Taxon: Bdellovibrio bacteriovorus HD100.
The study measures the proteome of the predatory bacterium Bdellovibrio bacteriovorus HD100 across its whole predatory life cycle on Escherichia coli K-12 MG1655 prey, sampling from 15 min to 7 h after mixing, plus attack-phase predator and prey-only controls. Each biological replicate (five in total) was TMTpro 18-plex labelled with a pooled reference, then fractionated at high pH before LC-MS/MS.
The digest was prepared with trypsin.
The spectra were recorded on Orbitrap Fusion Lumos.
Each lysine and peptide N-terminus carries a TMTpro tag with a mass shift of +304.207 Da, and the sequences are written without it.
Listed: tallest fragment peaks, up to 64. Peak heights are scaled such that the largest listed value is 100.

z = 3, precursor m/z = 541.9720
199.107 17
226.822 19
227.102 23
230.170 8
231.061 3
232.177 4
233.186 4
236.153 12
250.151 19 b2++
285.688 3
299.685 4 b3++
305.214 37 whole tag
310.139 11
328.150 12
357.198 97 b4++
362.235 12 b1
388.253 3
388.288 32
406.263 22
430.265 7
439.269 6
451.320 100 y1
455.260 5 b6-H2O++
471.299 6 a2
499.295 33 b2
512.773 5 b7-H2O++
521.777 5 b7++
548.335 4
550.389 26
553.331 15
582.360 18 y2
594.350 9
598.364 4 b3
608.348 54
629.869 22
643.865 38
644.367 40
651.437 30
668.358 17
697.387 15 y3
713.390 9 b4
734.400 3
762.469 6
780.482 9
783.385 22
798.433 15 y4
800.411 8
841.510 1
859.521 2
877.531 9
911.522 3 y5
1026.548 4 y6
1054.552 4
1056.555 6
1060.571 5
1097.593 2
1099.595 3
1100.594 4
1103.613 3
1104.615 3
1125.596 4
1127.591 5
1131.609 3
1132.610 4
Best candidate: GHVDLTDMK (prob. 99%)
PTMs: only the fixed ones
Molecular formula: C58[13C]14H120N14[15N]4O21S
Precursor error: -0.3 ppm
Intensity explained: 42%
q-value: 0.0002
From protein: Elongation factor G 2 (fusA2, Q6MP77)
Protein positions: 177-185
Protein's organism: Bdellovibrio bacteriovorus
Neutral mass: 1622.894 Da
Likely interfering peptide: TFDDKAPETVK/4 at m/z 541.57, with y2 550.389 | b2 553.331 | y3 651.437 | b3 668.358 | y4 780.482 | b4 783.385 | y5 877.531